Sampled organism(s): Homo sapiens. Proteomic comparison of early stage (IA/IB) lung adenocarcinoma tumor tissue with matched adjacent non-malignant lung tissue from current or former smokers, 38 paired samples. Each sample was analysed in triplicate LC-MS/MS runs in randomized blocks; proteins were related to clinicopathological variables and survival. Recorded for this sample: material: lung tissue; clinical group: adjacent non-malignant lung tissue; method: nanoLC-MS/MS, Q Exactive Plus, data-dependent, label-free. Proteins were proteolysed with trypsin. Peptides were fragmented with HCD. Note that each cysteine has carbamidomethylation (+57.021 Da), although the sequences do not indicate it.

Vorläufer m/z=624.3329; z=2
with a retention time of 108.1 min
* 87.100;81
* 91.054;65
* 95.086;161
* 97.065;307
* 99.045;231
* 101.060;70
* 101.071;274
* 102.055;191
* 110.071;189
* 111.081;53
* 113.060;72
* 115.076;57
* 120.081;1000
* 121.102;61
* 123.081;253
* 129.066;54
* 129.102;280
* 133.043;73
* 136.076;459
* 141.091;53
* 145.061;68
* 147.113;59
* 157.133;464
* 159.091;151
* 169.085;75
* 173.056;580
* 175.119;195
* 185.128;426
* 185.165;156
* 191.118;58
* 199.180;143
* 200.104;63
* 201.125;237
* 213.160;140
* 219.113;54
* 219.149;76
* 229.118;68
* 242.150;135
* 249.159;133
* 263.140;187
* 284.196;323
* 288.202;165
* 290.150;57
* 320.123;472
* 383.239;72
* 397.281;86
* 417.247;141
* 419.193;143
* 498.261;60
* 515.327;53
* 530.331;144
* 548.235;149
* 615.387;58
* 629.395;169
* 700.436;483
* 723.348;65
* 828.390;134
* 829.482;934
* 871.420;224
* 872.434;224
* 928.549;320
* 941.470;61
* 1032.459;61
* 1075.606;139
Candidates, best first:
* (carb)-EFVEAVLELR (99%)
Modifications: carbamylation on the N-terminus
Monoisotopic mass: 1246.6558 Da
Mass error: -3.6 ppm
Intensity explained: 51%
Species: Homo sapiens
Observed mass: 1246.651 Da
Peak assignments:
m/z 120.081: immonium F
m/z 829.482: y7
m/z 173.056: b1
m/z 700.436: y6
m/z 320.123: b2
m/z 284.196: internal AVL
m/z 928.549: y8
m/z 201.125: internal VE-CO
m/z 175.119: y1
m/z 102.055: immonium E
m/z 629.395: y5
m/z 288.202: y2
m/z 185.165: internal VL-CO
m/z 548.235: b4
m/z 530.331: y4
m/z 419.193: b3
m/z 417.247: y3
m/z 213.160: internal VL
m/z 1075.606: y9
m/z 229.118: internal VE
m/z 145.061: a1